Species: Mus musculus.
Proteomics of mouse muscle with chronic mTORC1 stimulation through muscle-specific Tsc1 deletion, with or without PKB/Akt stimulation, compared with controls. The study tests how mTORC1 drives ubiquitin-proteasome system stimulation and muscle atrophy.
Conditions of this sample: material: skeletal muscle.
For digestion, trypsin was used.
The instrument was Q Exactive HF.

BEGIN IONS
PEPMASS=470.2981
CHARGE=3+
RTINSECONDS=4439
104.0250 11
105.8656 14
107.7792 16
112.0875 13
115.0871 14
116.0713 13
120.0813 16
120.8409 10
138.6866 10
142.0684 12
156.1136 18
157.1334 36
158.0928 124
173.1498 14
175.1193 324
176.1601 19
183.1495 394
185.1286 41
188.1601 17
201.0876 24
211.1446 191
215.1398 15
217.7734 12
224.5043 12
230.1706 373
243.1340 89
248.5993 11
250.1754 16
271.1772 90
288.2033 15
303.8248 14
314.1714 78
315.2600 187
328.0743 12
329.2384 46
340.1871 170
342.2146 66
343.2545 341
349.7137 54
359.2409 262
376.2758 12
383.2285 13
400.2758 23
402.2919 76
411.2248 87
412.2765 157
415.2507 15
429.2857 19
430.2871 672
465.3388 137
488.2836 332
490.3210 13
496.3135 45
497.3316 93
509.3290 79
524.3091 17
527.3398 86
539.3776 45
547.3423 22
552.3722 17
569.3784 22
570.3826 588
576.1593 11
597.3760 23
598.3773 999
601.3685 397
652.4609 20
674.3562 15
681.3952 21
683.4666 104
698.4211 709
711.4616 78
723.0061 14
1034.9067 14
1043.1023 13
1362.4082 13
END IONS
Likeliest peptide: (tmt)-LSPAIPLEALR (99%)
Molecular formula: C62[13C]4H114N15[15N]O17
Explained intensity: 89%
Cleavages seen: 10 of 10
Protein's organism: Mus musculus
Ions assigned: {"112.0875": "immonium R-NH3", "157.1334": "int(AI-CO)", "158.0928": "y1-NH3", "175.1193": "y1", "183.1495": "int(IP-CO)", "185.1286": "int(AI)", "201.0876": "int(EA)", "211.1446": "int(IP)", "215.1398": "int(LE-CO)", "230.1706": "tag ion", "243.1340": "int(LE)", "271.1772": "y2-NH3", "288.2033": "y2", "314.1714": "int(LEA)", "315.2600": "a1", "340.1871": "int(PLE)", "342.2146": "y3-NH3", "343.2545": "b1", "349.7137": "y6(2+)", "359.2409": "y3", "402.2919": "a2", "411.2248": "int(PLEA)", "412.2765": "b2-H2O", "430.2871": "b2", "488.2836": "y4", "509.3290": "b3-H2O", "524.3091": "int(PLEAL)", "527.3398": "b3", "570.3826": "a4", "598.3773": "b4", "601.3685": "y5", "681.3952": "y6-NH3", "683.4666": "a5", "698.4211": "y6", "711.4616": "b5"}